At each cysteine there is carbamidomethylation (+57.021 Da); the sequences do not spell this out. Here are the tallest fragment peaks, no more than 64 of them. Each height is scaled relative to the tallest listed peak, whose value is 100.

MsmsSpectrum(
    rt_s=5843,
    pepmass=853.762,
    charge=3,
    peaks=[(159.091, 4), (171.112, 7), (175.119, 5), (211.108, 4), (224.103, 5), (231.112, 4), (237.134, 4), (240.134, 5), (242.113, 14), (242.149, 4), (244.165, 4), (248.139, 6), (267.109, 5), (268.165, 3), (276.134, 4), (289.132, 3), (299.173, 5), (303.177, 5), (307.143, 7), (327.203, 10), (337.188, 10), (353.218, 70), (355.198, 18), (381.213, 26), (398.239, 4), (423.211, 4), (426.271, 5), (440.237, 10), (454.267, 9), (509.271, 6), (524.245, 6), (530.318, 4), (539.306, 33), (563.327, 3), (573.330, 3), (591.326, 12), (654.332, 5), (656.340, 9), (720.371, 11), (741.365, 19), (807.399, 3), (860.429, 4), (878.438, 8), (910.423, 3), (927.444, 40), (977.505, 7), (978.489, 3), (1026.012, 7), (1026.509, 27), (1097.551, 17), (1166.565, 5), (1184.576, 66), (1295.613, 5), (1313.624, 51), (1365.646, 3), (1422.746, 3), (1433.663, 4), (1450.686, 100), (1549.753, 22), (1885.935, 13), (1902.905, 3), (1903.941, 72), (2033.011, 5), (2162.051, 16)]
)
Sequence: (pyro)-QVGIQFPGSLVHESAVWSDVHQR
Estimated probability: 99%
PTMs: cyclisation to pyroglutamate on the N-terminus
Monoisotopic mass: 2558.2666 Da
Share of listed intensity explained: 88%
Precursor neutral mass: 2558.264 Da
Residues whose order the peaks leave open: Q1-V2, G3-I4, P7-L10
What each peak is:
  159.091 imm. W
  171.112 internal GI
  175.119 y1
  211.108 b2
  224.103 internal PGS-H2O
  237.134 internal VH
  240.134 a3
  242.113 internal PGS
  242.149 internal IQ
  248.139 internal QF-CO
  267.109 internal HE
  276.134 internal QF
  299.173 internal GIQ
  303.177 y2
  353.218 a4
  355.198 internal PGSL
  381.213 b4
  398.239 internal VGIQ
  423.211 y3-NH3
  440.237 y3
  454.267 internal PGSLV
  509.271 b5
  539.306 y4
  591.326 internal PGSLVH
  654.332 y5
  656.340 b6
  741.365 y6
  910.423 y7-NH3
  927.444 y7
  1026.012 y18²⁺
  1026.509 y8
  1097.551 y9
  1166.565 y10-H2O
  1184.576 y10
  1295.613 y11-H2O
  1313.624 y11
  1433.663 y12-NH3
  1450.686 y12
  1549.753 y13
  1885.935 y17-H2O
  1903.941 y17
  2033.011 y18-H2O
  2162.051 y19-NH3

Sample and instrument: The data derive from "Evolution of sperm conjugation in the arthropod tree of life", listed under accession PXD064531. Sample conditions: organism: Cuerna striata; material: spermatostyles (pooled from several males); extract: SDS-PAGE gel slice, in-gel tryptic digest; fraction: gel slice 3. The enzyme used for digestion was trypsin. The data come from Orbitrap Fusion Lumos.